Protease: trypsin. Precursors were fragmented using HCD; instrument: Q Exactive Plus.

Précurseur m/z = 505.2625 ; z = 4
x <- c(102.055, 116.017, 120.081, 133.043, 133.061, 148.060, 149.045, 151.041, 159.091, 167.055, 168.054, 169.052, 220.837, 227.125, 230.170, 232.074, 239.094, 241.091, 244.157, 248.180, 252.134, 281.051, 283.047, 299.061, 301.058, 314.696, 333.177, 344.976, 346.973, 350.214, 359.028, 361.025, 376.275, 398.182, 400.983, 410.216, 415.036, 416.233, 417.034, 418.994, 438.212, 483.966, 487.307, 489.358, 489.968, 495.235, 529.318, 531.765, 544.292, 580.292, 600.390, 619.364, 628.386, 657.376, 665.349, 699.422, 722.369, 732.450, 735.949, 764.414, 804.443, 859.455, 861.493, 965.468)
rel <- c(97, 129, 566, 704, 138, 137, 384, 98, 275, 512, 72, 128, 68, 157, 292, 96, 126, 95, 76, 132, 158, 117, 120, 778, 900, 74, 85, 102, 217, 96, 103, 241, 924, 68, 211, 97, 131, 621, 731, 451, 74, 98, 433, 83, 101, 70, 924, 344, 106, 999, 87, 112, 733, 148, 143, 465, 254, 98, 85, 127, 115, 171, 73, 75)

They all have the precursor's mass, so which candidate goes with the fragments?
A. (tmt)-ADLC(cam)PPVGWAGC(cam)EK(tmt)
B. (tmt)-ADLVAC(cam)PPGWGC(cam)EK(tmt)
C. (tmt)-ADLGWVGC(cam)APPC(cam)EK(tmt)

B
How many b and y ions match? 6 for A, 12 for B and 6 for C.

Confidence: firm
Annotation:
- y(1), 376.275
- y(3), 665.349
- y(3)++, 333.177
- y(4), 722.369
- y(6), 965.468
- y(7)++, 531.765
- y(8)++, 580.292
- b(2), 416.233
- b(3), 529.318
- b(4), 628.386
- b(5), 699.422
- b(6), 859.455
- y(2)-H2O, 487.307
- y(2)-H2O++, 244.157
- a(4), 600.390
- int. PPG, 252.134
- int. PGWG, 398.182
- int. PPGW, 438.212
- int. PPGWG, 495.235
- immonium E, 102.055
- immonium C(cam), 133.043
- immonium W, 159.091
- whole tag, 230.170